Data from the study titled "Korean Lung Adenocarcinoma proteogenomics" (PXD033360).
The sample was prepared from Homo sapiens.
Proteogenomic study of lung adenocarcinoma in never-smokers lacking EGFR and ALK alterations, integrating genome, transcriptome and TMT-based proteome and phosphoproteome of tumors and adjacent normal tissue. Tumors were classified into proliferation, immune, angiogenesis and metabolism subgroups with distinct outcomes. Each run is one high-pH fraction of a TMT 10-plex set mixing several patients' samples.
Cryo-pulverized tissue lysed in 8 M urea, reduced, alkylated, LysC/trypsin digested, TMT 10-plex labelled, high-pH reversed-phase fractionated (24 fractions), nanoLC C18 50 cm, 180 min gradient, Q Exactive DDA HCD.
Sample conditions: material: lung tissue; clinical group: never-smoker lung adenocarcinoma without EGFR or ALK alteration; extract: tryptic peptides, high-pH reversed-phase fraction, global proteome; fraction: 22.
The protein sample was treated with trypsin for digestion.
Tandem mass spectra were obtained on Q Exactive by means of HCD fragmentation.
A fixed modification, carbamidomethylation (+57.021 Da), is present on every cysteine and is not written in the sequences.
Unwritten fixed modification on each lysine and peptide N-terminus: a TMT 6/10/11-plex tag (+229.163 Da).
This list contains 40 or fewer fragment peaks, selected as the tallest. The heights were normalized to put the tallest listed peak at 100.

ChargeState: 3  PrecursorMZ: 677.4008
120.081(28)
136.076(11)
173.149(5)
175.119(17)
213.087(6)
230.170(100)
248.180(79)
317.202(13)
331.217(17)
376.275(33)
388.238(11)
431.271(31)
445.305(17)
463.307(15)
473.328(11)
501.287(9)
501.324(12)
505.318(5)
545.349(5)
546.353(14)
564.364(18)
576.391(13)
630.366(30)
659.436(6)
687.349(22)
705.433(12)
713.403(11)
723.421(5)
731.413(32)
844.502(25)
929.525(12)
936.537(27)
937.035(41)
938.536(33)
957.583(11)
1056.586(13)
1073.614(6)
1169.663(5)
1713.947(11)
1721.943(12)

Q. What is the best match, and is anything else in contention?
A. SALETILPDRELSK
Probability: 99%

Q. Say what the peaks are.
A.
intact tag: 230.170
b1: 317.202
y1: 376.275
b2: 388.238
y5++: 431.271
y2: 463.307
a3: 473.328
b3: 501.324
y3: 576.391
b4: 630.366
y4: 705.433
b5-H2O: 713.403
b5: 731.413
b6: 844.502
b7: 957.583
y7-NH3: 1056.586
y7: 1073.614
b9: 1169.663

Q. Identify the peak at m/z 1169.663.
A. m/z 1169.663 is labelled b9, which refers to the first 9 residues (SALETILPD), charge 1+.

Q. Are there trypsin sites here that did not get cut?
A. 1 found, after R10.